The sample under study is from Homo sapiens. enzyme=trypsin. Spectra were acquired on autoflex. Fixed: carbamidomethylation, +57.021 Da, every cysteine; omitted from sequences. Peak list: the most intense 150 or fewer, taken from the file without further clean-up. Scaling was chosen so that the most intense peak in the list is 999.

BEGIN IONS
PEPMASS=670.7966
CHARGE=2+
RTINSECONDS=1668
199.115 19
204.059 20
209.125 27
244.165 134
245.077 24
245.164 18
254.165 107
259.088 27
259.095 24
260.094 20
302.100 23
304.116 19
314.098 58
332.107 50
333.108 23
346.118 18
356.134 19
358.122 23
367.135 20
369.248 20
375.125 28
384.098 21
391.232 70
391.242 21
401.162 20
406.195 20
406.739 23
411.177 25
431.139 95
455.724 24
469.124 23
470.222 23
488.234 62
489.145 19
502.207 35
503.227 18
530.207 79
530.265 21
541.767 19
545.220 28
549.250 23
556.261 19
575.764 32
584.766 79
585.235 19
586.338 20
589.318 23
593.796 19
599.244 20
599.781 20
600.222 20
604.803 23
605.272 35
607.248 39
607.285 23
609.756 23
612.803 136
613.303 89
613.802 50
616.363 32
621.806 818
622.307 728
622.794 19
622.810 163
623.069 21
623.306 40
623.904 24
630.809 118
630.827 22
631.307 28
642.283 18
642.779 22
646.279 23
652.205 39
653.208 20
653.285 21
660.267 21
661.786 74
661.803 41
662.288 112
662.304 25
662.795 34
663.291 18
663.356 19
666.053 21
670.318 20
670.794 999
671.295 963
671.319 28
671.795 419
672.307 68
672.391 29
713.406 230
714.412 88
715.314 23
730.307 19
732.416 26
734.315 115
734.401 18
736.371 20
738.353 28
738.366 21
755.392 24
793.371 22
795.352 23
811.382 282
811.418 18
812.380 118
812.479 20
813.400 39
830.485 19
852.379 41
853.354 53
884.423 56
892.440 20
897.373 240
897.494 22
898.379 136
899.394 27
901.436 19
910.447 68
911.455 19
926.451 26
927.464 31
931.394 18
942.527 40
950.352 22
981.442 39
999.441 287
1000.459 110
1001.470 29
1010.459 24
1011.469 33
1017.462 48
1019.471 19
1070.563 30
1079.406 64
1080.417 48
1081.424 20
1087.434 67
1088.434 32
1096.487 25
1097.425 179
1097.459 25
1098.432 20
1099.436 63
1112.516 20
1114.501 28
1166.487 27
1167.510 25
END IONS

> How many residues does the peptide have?
It contains 11 residues.

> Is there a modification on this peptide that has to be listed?
Yes, phosphorylation on S5.

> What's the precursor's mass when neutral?
M = (m/z − 1.00728) × 2 = 1339.579 Da.

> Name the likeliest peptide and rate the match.
1. RPFLS(ph)GDEDPK (confidence 99%)

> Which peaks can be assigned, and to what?
670.794 [prec(2+)]; 671.295 [prec(2+) isotope]; 621.806 [prec-H3PO4(2+)]; 622.307 [prec-H3PO4(2+) isotope]; 671.795 [prec(2+) 2nd isotope]; 999.441 [b9-H3PO4]; 1097.425 [b9]; 622.810 [prec-H3PO4(2+) 2nd isotope]; 244.165 [y2]; 662.288 [prec-NH3(2+)]; 254.165 [b2]; 661.786 [prec-H2O(2+)]; 1087.434 [y9]; 1079.406 [b9-H2O]; 488.234 [y4]; 884.423 [b8-H3PO4]; 853.354 [b7]; 1080.417 [b9-H2O isotope]; 662.795 [prec-NH3(2+) isotope]; 1088.434 [y9 isotope]; 1166.487 [y10-H2O]; 1096.487 [b10-H3PO4]; 755.392 [b7-H3PO4]; 302.100 [int(GDE)]; 470.222 [y4-H2O]; 1098.432 [b9 isotope]; 1081.424 [b9-H2O 2nd isotope]; 663.291 [prec-NH3(2+) 2nd isotope]
Further peaks fit a co-eluting peptide: DDTIYEDEDVK [z=2] - 332.107 [b3]; 605.272 [y5]; 734.315 [y6]; 1010.459 [y8]